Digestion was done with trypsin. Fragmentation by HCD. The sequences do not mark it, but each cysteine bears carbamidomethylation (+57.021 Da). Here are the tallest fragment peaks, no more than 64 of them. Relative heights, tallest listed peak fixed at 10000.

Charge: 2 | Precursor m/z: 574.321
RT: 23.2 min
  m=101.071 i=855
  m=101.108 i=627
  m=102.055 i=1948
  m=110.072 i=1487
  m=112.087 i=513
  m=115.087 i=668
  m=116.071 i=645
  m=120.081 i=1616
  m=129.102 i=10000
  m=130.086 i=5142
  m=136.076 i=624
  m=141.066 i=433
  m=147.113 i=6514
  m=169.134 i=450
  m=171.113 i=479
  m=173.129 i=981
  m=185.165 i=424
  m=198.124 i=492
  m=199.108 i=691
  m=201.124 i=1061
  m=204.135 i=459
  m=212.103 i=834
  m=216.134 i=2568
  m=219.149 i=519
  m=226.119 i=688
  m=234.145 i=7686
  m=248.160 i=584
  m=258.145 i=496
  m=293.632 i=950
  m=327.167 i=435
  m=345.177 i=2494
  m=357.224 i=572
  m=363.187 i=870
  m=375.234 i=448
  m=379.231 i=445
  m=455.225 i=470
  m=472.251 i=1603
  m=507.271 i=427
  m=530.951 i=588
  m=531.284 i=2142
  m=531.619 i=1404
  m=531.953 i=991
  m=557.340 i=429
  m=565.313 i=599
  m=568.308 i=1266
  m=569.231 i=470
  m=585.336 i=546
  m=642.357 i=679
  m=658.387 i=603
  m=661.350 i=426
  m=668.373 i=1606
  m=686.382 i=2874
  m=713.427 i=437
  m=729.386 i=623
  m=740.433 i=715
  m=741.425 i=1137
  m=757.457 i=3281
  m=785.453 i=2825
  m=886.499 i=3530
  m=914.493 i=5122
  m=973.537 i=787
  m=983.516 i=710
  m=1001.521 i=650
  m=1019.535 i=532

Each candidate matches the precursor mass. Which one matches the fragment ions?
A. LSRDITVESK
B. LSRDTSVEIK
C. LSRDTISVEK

Which one? A, LSRDITVESK. Compare the matched b and y ions: 11 for A, 5 for B and 6 for C.

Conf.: 99%
Matched peaks: K immonium = 101.108, E immonium = 102.055, R-NH3 immonium = 112.087, y1-H2O = 129.102, y1-NH3 = 130.086, y1 = 147.113, a2 = 173.129, b2 = 201.124, y2-H2O = 216.134, y2 = 234.145, y3-H2O = 345.177, b3 = 357.224, y3 = 363.187, b4-NH3 = 455.225, b4 = 472.251, a5 = 557.340, precursor-H2O++ = 565.313, b5-NH3 = 568.308, b5 = 585.336, a6 = 658.387, b6-H2O = 668.373, b6 = 686.382, a7 = 757.457, b7 = 785.453, a8 = 886.499, b8 = 914.493, a9 = 973.537, b9-H2O = 983.516, b9 = 1001.521